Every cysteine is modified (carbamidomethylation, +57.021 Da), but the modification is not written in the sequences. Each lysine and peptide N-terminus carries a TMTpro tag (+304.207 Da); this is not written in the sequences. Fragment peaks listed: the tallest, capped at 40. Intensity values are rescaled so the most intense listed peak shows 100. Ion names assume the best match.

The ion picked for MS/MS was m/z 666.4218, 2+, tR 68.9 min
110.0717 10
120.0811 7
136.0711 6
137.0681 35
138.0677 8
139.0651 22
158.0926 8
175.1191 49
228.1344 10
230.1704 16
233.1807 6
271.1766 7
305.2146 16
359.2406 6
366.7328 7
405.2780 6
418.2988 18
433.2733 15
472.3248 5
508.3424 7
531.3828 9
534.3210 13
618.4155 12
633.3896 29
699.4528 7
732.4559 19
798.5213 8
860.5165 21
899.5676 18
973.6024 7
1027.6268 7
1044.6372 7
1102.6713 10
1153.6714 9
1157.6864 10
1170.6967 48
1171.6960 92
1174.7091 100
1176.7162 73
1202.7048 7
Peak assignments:
- 158.0926: y1-NH3
- 175.1191: y1
- 271.1766: y2-NH3
- 305.2146: cleaved tag
- 359.2406: y3
- 405.2780: a1
- 433.2733: b1
- 472.3248: y4
- 534.3210: b2
- 633.3896: b3
- 699.4528: y6
- 732.4559: b4
- 798.5213: y7
- 860.5165: b5
- 899.5676: y8
- 973.6024: b6
- 1044.6372: b7
Interpretation: QTVVQLALR
Reliability: confident
Molecular formula: C53[13C]7H107N15[15N]2O16; Error: +2.5 ppm; Bonds covered: 8 of 8; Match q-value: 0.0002; Measured neutral mass: 1330.829 Da; Order not shown by the fragments: none

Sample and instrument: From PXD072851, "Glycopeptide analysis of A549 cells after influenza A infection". Sample details: organism: Homo sapiens; influenza A virus; strain: A549; material: cells; fraction: F13. enzyme=trypsin. Dissociation method: HCD.